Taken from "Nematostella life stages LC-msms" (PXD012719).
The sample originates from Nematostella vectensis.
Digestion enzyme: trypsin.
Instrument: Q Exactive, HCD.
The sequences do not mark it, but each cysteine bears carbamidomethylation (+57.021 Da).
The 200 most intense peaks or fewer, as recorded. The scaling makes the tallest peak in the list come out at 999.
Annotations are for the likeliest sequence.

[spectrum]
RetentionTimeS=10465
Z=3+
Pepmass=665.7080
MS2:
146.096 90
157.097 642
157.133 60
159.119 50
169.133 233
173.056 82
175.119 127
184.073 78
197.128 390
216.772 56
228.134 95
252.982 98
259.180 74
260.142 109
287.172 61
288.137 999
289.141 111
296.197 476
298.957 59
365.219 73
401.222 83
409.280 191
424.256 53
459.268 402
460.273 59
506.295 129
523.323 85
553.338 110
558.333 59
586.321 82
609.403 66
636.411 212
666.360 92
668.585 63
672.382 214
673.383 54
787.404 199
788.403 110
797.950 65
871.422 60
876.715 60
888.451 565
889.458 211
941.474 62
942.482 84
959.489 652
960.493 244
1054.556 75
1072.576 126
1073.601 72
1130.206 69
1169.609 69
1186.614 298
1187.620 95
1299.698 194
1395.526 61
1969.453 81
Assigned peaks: y1+ +R at 175.119, y4+ +ANV at 459.268, y5+ +V at 558.333, y6+ +N at 672.382, y7+ +D at 787.404, y8+ +T at 888.451, y9+ +A at 959.489, y10+ +L at 1072.576, y11+ +N at 1186.614, y12+ +L at 1299.698, y15++ +PVV at 797.950, b1+ +[+43.0058]-L at 157.097, b2+ +M at 288.137, b3+ +L at 401.222, y8-NH3+ at 871.422, y9-H2O+ at 941.474, y10-H2O+ at 1054.556, a2+ at 260.142, internal PV-CO at 169.133, internal PV at 197.128, internal LN at 228.134, internal PVV at 296.197, internal LPVV at 409.280, internal PVVLN at 523.323, internal PVVLNL at 636.411, b2+ iso1 at 289.141, y4+ iso1 at 460.273, y6+ iso1 at 673.383, y7+ iso1 at 788.403, y8+ iso1 at 889.458, y9+ iso1 at 960.493, y11+ iso1 at 1187.620
Leading candidate: [+43.0058]-LMLPVVLNLATDNVANVR (fairly confident)
PTMs: carbamylation on the N-terminus | Share of listed intensity explained: 80% | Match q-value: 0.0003 | Source protein: Phosphatase PP2A regulatory subunit A/Splicing factor 3B subunit 1-like HEAT repeat domain-containing protein (NEMVEDRAFT_v1g237453, A7SRI7) | Precursor neutral mass: 1994.102 Da